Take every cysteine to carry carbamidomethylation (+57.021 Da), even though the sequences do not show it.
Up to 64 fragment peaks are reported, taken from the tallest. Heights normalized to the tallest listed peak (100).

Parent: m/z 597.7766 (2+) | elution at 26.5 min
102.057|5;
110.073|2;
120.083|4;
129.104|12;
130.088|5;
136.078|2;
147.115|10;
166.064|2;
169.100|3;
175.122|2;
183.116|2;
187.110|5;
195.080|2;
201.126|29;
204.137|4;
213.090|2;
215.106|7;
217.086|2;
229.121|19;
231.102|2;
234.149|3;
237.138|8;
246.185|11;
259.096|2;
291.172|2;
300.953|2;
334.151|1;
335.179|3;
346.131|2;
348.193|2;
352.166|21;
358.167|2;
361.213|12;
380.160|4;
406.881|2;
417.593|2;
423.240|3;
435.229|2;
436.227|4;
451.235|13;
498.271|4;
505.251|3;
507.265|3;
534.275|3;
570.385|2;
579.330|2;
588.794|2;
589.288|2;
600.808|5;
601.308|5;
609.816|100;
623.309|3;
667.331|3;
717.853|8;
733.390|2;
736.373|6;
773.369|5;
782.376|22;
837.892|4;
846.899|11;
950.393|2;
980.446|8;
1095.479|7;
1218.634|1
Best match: VDN[Deamidated]ETQATMGK (0.90)
PTMs: deamidation on N3; Formula: C47H79N13O21S; Calculated mass: 1193.5234 Da; Precursor error: +12.7 ppm; Intensity explained: 18%; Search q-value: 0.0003; Protein: Nucleoid-associated protein RAK27_12075 (RAK27_12075, A0AAW9K6Q2); Measured neutral mass: 1193.539 Da
Peak identities: y1-H2O (129.104), y1 (147.115), y9 (980.446), b2 (215.106), y10 (1095.479), y7 (736.373), a2 (187.110), imm E (102.057), y1-NH3 (130.088), y2 (204.137), y4 (436.227), y5 (507.265), y3 (335.179)

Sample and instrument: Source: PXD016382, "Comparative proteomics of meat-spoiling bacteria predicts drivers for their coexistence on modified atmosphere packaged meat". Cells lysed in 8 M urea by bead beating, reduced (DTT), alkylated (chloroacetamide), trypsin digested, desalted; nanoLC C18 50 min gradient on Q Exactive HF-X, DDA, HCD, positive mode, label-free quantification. Recorded for this sample: material: bacterial cells; medium: meat simulation medium; time: exponential growth phase. enzyme=trypsin. The measurements used Q Exactive HF-X as the mass spectrometer and HCD for fragmentation.